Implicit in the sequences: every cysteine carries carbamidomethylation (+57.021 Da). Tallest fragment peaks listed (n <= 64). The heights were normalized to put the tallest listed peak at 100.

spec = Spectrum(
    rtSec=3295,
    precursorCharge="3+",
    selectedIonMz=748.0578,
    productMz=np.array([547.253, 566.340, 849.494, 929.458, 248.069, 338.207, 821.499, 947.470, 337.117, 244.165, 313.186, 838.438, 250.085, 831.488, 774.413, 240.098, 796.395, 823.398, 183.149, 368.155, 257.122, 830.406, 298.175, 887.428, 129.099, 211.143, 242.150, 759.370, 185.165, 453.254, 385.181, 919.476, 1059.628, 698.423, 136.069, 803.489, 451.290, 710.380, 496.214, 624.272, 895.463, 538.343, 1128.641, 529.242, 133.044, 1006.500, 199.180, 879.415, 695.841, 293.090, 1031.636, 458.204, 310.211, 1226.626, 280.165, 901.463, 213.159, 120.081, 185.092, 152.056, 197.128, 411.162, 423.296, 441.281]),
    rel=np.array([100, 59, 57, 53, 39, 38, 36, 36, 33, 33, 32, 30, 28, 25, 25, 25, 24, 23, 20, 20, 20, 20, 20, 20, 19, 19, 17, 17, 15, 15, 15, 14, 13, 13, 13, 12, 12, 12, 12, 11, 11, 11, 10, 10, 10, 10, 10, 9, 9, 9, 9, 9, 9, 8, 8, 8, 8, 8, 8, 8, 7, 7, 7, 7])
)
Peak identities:
244.165	y2 +PK
411.162	y3 +S(ph)
796.395	y7
895.463	y8 +V
338.207	b3 +(pyro)-QLL
451.290	b4 +L
313.186	y3-H3PO4
441.281	y4-H3PO4
698.423	y7-H3PO4
1006.500	y9-NH3
695.841	y12-NH3++
759.370	y13-H2O++
823.398	y14-H2O++
887.428	y15-H2O++
197.128	a2
310.211	a3
423.296	a4
385.181	int QQQ
Hits: {"(pyro)-QLLLQQQQQQQVSGLKS(ph)PK": "90%"}
Mods: cyclisation to pyroglutamate on the N-terminus and phosphorylation on S17
Elemental formula: C94H161N28O33P
Calculated monoisotopic mass: 2241.1518 Da
Error: -0.1 ppm
Backbone bonds with an ion: 6 of 18
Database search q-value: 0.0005
From protein: Forkhead box protein P1 (FOXP1, Q9H334)
Observed mass: 2241.152 Da
Order not shown by the fragments: Q1-L3, S13-K16, P18-K19

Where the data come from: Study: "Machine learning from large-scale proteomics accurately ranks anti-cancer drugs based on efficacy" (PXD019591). Sample source (organism): Homo sapiens. Recorded for this sample: material: cancer cell line. Digestion protease: trypsin. Instrument for these spectra: Q Exactive Plus.